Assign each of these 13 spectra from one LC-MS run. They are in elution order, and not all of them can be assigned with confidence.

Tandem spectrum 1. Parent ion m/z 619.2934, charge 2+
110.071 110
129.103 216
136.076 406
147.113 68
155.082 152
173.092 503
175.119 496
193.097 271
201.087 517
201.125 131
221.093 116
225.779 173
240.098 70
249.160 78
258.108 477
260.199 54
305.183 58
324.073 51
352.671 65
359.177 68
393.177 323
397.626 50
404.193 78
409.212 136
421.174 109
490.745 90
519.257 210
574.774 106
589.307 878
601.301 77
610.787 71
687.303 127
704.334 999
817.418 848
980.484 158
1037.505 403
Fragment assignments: 175.12 (y1) | 404.19 (y3) | 589.31 (y5) | 704.33 (y6) | 352.67 (y6²⁺) | 817.42 (y7) | 409.21 (y7²⁺) | 980.48 (y8) | 490.75 (y8²⁺) | 1037.51 (y9) | 519.26 (y9²⁺) | 201.09 (b2) | 258.11 (b3) | 421.17 (b4) | 687.30 (y6-NH3) | 574.77 (y10-H2O²⁺) | 240.10 (b3-H2O) | 173.09 (a2) | 393.18 (a4) | 610.79 (parent-NH3²⁺) | 193.10 (int(GY-CO)) | 221.09 (int(GY)) | 136.08 (Y immonium)
Likeliest peptide: AEGYIDGKNDR
Match confidence: 0.99

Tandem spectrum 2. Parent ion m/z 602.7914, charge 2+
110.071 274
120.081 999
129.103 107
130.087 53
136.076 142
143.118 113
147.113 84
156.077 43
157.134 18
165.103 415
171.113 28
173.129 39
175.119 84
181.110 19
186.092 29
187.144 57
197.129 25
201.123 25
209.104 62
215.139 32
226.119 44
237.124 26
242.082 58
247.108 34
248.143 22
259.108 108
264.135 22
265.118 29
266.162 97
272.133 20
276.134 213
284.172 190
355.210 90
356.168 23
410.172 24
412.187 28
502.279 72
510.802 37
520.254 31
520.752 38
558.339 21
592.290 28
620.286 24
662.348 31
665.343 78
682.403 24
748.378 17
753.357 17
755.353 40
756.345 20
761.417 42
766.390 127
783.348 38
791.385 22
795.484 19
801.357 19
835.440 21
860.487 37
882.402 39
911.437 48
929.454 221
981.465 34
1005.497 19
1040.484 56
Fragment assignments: 147.11 (y1) | 284.17 (y2) | 355.21 (y3) | 502.28 (y4) | 665.34 (y5) | 766.39 (y6) | 929.45 (y7) | 276.13 (b2) | 129.10 (y1-H2O) | 130.09 (y1-NH3) | 266.16 (y2-H2O) | 748.38 (y6-H2O) | 911.44 (y7-H2O) | 1040.48 (y8-NH3) | 520.25 (y8-H2O²⁺) | 520.75 (y8-NH3²⁺) | 259.11 (b2-NH3) | 248.14 (a2) | 181.11 (int(AH-CO)) | 209.10 (int(AH)) | 237.12 (int(YT-CO)) | 247.11 (int(YT-H2O)) | 265.12 (int(YT)) | 412.19 (int(TYF)) | 110.07 (H immonium) | 120.08 (F immonium) | 136.08 (Y immonium)
Likeliest peptide: FQYTYFAHK
Match confidence: 0.99

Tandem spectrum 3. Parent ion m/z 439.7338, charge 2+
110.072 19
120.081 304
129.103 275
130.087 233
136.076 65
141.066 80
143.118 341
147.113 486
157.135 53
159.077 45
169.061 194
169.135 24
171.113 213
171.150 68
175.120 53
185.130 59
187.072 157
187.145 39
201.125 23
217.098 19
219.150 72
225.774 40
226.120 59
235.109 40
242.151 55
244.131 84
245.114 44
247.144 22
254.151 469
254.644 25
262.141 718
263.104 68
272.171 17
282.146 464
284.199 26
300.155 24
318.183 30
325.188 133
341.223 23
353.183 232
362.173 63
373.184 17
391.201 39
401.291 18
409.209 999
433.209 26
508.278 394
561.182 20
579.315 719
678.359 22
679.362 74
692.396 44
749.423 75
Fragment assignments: 147.11 (y1) | 262.14 (y2) | 409.21 (y3) | 508.28 (y4) | 254.64 (y4²⁺) | 579.32 (y5) | 692.40 (y6) | 749.42 (y7) | 187.07 (b2) | 300.16 (b3) | 129.10 (y1-H2O) | 130.09 (y1-NH3) | 244.13 (y2-H2O) | 245.11 (y2-NH3) | 391.20 (y3-H2O) | 169.06 (b2-H2O) | 282.15 (b3-H2O) | 353.18 (b4-H2O) | 159.08 (a2) | 143.12 (int(GI-CO)) | 157.14 (int(IA-CO)) | 171.11 (int(GI)) | 185.13 (int(IA)) | 219.15 (int(VF-CO)) | 235.11 (int(FD-CO)) | 242.15 (int(GIA)) | 247.14 (int(VF)) | 263.10 (int(FD)) | 284.20 (int(IAV)) | 318.18 (int(AVF)) | 362.17 (int(VFD)) | 433.21 (int(AVFD)) | 120.08 (F immonium)
Likeliest peptide: EGIAVFDK
Match confidence: 0.99

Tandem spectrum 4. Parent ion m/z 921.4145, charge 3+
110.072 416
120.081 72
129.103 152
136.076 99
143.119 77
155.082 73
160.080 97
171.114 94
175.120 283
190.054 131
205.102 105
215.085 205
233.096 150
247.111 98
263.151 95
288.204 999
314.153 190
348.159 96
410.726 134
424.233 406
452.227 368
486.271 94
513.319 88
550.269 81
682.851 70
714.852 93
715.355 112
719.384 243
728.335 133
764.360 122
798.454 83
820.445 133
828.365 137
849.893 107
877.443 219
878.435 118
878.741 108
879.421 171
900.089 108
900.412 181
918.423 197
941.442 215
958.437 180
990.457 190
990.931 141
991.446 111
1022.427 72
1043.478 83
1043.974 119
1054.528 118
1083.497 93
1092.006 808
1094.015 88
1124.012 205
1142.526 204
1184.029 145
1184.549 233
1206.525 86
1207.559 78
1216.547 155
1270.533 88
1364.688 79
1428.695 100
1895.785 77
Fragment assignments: 175.12 (y1) | 288.20 (y2) | 820.45 (y6) | 410.73 (y6²⁺) | 849.89 (y14²⁺) | 918.42 (y15²⁺) | 1043.48 (y17²⁺) | 1092.01 (y18²⁺) | 1142.53 (y19²⁺) | 233.10 (b2) | 991.45 (y16-NH3²⁺) | 215.09 (b2-H2O) | 314.15 (b3-H2O) | 205.10 (a2) | 247.11 (int(VM[Oxidation])) | 348.16 (int(TVM[Oxidation])) | 110.07 (H immonium) | 120.08 (F immonium) | 136.08 (Y immonium) | 1043.97 (y17²⁺ M+1)
Likeliest peptide: MTVM[Oxidation]TPSYHAESYSPEDNRFDLR
Match confidence: 0.90

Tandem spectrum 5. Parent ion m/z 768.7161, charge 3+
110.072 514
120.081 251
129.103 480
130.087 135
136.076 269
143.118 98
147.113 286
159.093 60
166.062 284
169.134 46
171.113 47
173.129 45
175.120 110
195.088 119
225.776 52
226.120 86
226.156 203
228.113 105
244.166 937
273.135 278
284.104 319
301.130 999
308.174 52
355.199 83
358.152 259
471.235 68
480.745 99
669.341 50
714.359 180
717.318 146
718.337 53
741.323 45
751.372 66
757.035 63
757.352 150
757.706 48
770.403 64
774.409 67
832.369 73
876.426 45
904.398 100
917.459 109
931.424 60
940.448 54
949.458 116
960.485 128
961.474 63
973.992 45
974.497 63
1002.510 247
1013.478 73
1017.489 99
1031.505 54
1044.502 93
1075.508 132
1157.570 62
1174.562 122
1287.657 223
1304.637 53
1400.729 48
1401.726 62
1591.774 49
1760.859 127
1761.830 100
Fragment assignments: 147.11 (y1) | 244.17 (y2) | 960.49 (y8) | 480.75 (y8²⁺) | 1075.51 (y9) | 1174.56 (y10) | 1287.66 (y11) | 1400.73 (y12) | 774.41 (y13²⁺) | 917.46 (y16²⁺) | 973.99 (y17²⁺) | 1002.51 (y18²⁺) | 714.36 (y19³⁺) | 301.13 (b2) | 358.15 (b3) | 471.24 (b4) | 904.40 (b8) | 1017.49 (b9) | 129.10 (y1-H2O) | 130.09 (y1-NH3) | 226.16 (y2-H2O) | 355.20 (y3-H2O) | 273.14 (a2) | 143.12 (int(GL-CO)) | 171.11 (int(GL)) | 195.09 (int(HG)) | 308.17 (int(HGL)) | 110.07 (H immonium) | 120.08 (F immonium) | 136.08 (Y immonium) | 974.50 (y17²⁺ M+1) | 1401.73 (y12 M+1)
Likeliest peptide: YHGLGNDFILVDNRDTTEPK
Match confidence: 0.99

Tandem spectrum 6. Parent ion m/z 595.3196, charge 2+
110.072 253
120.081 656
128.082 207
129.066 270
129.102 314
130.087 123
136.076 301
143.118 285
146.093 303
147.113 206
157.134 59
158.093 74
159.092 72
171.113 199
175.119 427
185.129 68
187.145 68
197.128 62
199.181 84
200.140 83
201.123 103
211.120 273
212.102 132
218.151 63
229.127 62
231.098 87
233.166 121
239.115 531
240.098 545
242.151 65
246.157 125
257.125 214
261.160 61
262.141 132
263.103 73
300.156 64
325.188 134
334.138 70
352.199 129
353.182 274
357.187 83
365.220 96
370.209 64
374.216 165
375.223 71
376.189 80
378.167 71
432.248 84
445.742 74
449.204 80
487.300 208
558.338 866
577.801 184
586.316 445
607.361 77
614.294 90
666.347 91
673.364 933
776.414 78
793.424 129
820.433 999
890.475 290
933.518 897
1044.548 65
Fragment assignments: 175.12 (y1) | 246.16 (y2) | 374.22 (y3) | 487.30 (y4) | 558.34 (y5) | 673.36 (y6) | 820.43 (y7) | 933.52 (y8) | 257.13 (b2) | 370.21 (b3) | 158.09 (y1-NH3) | 357.19 (y3-NH3) | 1044.55 (y9-NH3) | 239.12 (b2-H2O) | 240.10 (b2-NH3) | 352.20 (b3-H2O) | 353.18 (b3-NH3) | 614.29 (b5-H2O) | 229.13 (a2) | 586.32 (parent-H2O²⁺) | 157.13 (int(AL-CO)) | 185.13 (int(AL)) | 233.17 (int(LF-CO)) | 242.15 (int(QL)) | 261.16 (int(LF)) | 263.10 (int(FD)) | 300.16 (int(DAL)) | 334.14 (int(FDA)) | 376.19 (int(LFD)) | 120.08 (F immonium)
Likeliest peptide: QQLFDALQAR
Match confidence: 0.99

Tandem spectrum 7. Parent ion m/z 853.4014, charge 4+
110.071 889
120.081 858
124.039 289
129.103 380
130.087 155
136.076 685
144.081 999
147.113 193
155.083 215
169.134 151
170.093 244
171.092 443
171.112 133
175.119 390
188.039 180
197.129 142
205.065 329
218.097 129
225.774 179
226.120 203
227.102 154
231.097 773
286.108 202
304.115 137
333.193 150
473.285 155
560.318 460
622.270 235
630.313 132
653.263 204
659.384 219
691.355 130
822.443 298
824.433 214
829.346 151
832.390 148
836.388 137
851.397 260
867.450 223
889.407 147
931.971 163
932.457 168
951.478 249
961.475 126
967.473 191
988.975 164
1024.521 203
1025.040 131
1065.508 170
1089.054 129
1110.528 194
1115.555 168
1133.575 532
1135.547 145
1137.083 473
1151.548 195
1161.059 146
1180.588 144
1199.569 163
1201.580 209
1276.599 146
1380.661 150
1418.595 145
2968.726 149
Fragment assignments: 147.11 (y1) | 1133.58 (y9) | 304.12 (b3) | 630.31 (b6) | 129.10 (y1-H2O) | 130.09 (y1-NH3) | 286.11 (b3-H2O) | 110.07 (H immonium) | 136.08 (Y immonium)
Likeliest peptide: SSEINVMVPGAGPDDDWGEHALPQQYAHVYK
Match confidence: 0.60

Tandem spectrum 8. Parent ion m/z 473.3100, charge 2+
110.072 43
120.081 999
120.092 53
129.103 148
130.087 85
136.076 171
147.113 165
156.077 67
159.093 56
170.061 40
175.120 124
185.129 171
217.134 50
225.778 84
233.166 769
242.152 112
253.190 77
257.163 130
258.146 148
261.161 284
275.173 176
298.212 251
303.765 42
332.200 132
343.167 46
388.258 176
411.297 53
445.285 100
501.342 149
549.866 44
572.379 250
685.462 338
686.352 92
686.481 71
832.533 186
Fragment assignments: 147.11 (y1) | 275.17 (y2) | 388.26 (y3) | 501.34 (y4) | 572.38 (y5) | 685.46 (y6) | 832.53 (y7) | 261.16 (b2) | 445.29 (b4) | 129.10 (y1-H2O) | 130.09 (y1-NH3) | 257.16 (y2-H2O) | 258.15 (y2-NH3) | 233.17 (a2) | 185.13 (int(LA)) | 242.15 (int(LQ)) | 298.21 (int(LAL)) | 332.20 (int(FLA)) | 411.30 (int(LALL)) | 120.08 (F immonium)
Likeliest peptide: IFLALLQK
Match confidence: 0.99

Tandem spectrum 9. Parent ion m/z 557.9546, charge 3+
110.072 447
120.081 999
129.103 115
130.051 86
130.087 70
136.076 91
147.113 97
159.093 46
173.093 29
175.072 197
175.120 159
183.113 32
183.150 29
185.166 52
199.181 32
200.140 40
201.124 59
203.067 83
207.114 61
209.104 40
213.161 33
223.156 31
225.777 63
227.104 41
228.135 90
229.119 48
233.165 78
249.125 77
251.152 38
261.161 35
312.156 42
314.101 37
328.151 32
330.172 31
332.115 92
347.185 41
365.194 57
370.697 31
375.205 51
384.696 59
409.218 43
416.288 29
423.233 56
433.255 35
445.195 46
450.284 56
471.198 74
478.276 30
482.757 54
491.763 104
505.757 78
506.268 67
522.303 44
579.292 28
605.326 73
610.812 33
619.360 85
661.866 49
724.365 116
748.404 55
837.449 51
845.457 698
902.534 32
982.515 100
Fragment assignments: 175.12 (y1) | 619.36 (y5) | 748.40 (y6) | 845.46 (y7) | 423.23 (y7²⁺) | 982.52 (y8) | 491.76 (y8²⁺) | 605.33 (y10²⁺) | 661.87 (y11²⁺) | 203.07 (b2) | 482.76 (y8-H2O²⁺) | 175.07 (a2) | 183.11 (int(IS-H2O)) | 200.14 (int(LN-CO)) | 201.12 (int(IS)) | 223.16 (int(LH-CO)) | 227.10 (int(PE)) | 228.14 (int(LN)) | 233.17 (int(FL-CO)) | 251.15 (int(LH)) | 261.16 (int(FL)) | 365.19 (int(NLH)) | 375.21 (int(FLN)) | 478.28 (int(LNLH)) | 110.07 (H immonium) | 120.08 (F immonium)
Likeliest peptide: DSFLNLHPEISMLR
Match confidence: 0.99

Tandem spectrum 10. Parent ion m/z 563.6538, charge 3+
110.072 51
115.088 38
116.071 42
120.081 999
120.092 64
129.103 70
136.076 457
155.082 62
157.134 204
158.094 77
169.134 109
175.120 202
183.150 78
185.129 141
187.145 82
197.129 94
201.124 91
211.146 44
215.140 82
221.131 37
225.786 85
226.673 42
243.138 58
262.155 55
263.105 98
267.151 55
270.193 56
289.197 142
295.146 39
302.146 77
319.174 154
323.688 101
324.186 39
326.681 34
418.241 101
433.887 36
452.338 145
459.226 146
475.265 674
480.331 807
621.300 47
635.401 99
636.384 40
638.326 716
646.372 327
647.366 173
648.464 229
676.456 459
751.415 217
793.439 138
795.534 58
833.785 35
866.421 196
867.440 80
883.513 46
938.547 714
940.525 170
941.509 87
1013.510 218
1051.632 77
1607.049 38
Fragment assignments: 175.12 (y1) | 262.16 (y2) | 319.17 (y3) | 418.24 (y4) | 475.27 (y5) | 638.33 (y6) | 751.42 (y7) | 1013.51 (y9) | 270.19 (b2) | 480.33 (b4) | 289.20 (b5²⁺) | 676.46 (b6) | 938.55 (b8) | 1051.63 (b9) | 158.09 (y1-NH3) | 302.15 (y3-NH3) | 621.30 (y6-NH3) | 452.34 (a4) | 169.13 (int(PV-CO)) | 183.15 (int(IP-CO)) | 197.13 (int(PV)) | 211.15 (int(IP)) | 263.11 (int(FD)) | 459.23 (int(PVFD)) | 120.08 (F immonium) | 136.08 (Y immonium)
Likeliest peptide: RIPIPVFDIYGVGSR
Match confidence: 0.99

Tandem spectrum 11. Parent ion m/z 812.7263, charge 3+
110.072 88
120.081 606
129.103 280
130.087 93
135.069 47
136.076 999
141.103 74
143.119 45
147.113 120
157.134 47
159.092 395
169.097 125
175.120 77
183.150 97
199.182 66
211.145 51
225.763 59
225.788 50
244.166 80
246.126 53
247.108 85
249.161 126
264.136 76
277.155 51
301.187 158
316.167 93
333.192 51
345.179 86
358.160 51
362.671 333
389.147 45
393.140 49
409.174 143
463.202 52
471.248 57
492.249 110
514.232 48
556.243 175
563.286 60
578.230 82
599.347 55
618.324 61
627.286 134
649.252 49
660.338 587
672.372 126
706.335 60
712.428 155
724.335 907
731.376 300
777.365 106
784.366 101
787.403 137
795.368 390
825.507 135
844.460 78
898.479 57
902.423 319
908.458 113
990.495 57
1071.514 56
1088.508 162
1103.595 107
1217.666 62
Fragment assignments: 147.11 (y1) | 244.17 (y2) | 301.19 (y3) | 672.37 (y7) | 787.40 (y8) | 902.42 (y9) | 1088.51 (y10) | 599.35 (b5) | 712.43 (b6) | 825.51 (b7) | 1103.60 (b9) | 1217.67 (b10) | 129.10 (y1-H2O) | 130.09 (y1-NH3) | 358.16 (int(LDE)) | 393.14 (int(YDN)) | 471.25 (int(LDEL)) | 136.08 (Y immonium) | 159.09 (W immonium)
Likeliest peptide: KLDELILYDNMWDDGNSLGPK
Match confidence: 0.99

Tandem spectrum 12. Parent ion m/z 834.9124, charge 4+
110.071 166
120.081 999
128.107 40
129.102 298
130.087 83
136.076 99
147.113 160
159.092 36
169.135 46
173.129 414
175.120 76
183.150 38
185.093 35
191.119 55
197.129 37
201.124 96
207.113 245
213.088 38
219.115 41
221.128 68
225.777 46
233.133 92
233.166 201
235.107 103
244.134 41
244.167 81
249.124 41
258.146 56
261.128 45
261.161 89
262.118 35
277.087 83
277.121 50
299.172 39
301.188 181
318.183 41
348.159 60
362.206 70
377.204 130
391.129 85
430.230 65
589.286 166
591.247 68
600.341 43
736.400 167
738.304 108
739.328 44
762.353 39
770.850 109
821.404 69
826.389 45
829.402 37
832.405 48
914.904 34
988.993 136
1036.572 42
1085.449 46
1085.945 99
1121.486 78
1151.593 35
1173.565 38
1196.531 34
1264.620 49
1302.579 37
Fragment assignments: 175.12 (y1) | 736.40 (y6) | 1036.57 (y9) | 1151.59 (y10) | 988.99 (y17²⁺) | 1264.62 (y22²⁺) | 235.11 (b2) | 821.40 (b15²⁺) | 207.11 (a2) | 299.17 (int(ANL)) | 301.19 (int(ATK)) | 110.07 (H immonium) | 120.08 (F immonium) | 136.08 (Y immonium)
Likeliest peptide: SFFEANLALTEHPPSFSFYDATKPIYTSR
Match confidence: 0.90

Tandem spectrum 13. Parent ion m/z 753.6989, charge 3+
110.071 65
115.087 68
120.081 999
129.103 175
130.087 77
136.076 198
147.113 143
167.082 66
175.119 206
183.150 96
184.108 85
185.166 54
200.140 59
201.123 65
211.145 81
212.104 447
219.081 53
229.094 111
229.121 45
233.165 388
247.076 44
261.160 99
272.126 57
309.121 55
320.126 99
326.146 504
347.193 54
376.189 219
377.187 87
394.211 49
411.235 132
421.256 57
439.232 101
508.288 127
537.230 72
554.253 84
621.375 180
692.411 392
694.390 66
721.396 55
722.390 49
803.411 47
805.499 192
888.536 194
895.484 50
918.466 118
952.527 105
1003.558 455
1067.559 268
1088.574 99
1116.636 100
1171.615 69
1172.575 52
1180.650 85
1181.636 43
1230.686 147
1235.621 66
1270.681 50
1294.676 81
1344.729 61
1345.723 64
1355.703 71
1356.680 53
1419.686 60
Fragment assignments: 147.11 (y1) | 347.19 (y3) | 694.39 (y6) | 918.47 (y8) | 1088.57 (y10) | 1235.62 (y11) | 803.41 (y15²⁺) | 261.16 (b2) | 376.19 (b3) | 129.10 (y1-H2O) | 130.09 (y1-NH3) | 1171.62 (y11-CH4SO) | 1270.68 (y12-CH4SO) | 233.17 (a2) | 272.13 (int(GDV)) | 320.13 (int(FGD)) | 110.07 (H immonium) | 120.08 (F immonium)
Likeliest peptide: FLDMFGDVVM[Oxidation]GISHSLFAEK
Match confidence: 0.90

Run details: Peptides were generated by digestion with trypsin. Tandem mass spectra were obtained by HCD.